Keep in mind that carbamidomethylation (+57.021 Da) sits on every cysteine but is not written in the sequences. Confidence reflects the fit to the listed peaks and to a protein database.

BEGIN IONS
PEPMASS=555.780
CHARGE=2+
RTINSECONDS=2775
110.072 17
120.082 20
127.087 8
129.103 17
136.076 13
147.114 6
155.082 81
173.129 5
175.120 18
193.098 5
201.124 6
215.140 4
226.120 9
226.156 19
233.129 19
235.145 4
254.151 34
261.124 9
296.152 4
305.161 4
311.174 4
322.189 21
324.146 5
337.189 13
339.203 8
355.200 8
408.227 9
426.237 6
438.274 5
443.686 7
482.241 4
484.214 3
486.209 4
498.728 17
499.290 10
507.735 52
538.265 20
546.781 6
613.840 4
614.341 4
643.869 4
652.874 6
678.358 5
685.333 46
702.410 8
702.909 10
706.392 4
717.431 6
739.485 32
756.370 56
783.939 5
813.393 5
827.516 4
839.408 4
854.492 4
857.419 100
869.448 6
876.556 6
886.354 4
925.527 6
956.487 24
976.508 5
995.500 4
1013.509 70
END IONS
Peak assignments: 175.12 y1, 322.19 y2, 538.27 y4, 685.33 y5, 756.37 y6, 857.42 y7, 956.49 y8, 1013.51 y9, 155.08 b2, 254.15 b3, 355.20 b4, 426.24 b5, 305.16 y2-NH3, 839.41 y7-H2O, 995.50 y9-H2O, 337.19 b4-H2O, 408.23 b5-H2O, 127.09 a2, 226.16 a3, 546.78 precursor-H2O^2+, 173.13 int. VT-CO, 201.12 int. VT, 120.08 imm(F)
Peptide call: PGVTAFSEFR, probability 0.90
Chemical formula: C51H75N13O15
Monoisotopic mass: 1109.5506 Da
Species: Homo sapiens
Measured neutral mass: 1109.545 Da
Order not fixed by the main ion series: S7-E8

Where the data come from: Taxon: Homo sapiens. Fragmentation was carried out by HCD.